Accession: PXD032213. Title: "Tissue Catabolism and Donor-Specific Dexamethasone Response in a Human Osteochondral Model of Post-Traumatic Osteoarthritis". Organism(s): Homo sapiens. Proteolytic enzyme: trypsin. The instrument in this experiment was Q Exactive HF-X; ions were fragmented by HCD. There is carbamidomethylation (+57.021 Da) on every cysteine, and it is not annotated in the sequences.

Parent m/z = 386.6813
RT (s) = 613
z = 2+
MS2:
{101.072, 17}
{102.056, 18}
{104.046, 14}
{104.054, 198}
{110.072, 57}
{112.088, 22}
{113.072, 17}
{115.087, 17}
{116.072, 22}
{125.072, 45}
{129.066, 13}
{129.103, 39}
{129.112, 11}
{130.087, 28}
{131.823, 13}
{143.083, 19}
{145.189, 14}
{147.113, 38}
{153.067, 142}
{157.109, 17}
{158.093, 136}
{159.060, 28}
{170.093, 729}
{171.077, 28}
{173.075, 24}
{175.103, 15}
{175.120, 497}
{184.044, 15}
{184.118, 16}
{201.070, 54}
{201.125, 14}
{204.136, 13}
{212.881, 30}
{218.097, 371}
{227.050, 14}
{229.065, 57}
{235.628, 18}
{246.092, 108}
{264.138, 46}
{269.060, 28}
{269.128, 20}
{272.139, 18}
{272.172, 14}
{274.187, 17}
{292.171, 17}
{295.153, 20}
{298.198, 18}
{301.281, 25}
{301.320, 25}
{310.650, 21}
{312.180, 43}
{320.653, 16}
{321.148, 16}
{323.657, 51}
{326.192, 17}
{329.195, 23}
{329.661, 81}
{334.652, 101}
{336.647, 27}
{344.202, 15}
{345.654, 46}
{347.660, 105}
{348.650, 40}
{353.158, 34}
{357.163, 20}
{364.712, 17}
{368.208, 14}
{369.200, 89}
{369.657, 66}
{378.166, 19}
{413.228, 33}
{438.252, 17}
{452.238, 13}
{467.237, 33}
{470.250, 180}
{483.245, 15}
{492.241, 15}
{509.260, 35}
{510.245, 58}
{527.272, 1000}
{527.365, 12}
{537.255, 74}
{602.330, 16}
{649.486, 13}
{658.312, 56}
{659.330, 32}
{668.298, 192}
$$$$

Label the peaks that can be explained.
175.120 (y1) | 312.180 (y2) | 413.228 (y3) | 470.250 (y4) | 235.628 (y4 2+) | 527.272 (y5) | 264.138 (y5 2+) | 658.312 (y6) | 329.661 (y6 2+) | 246.092 (b2) | 157.109 (y1-H2O) | 158.093 (y1-NH3) | 295.153 (y2-NH3) | 452.238 (y4-H2O) | 509.260 (y5-H2O) | 510.245 (y5-NH3) | 320.653 (y6-H2O 2+) | 321.148 (y6-NH3 2+) | 229.065 (b2-NH3) | 218.097 (a2) | 378.166 (precursor-NH3 2+) | 353.158 (int(GGTH)) | 104.054 (imm(M)) | 110.072 (imm(H)) | 112.088 (imm(R-NH3))

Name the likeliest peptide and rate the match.
NMGGTHR
Certainty: 99%

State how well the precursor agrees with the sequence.
Calculated m/z 386.6796 implies an error of +4.4 ppm.

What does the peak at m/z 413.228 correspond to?
m/z 413.228 is labelled y3, which refers to the last 3 residues (THR), charge 1+.

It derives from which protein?
Cartilage intermediate layer protein 1 (CILP, O75339), residues 972 to 978.

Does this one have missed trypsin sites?
None.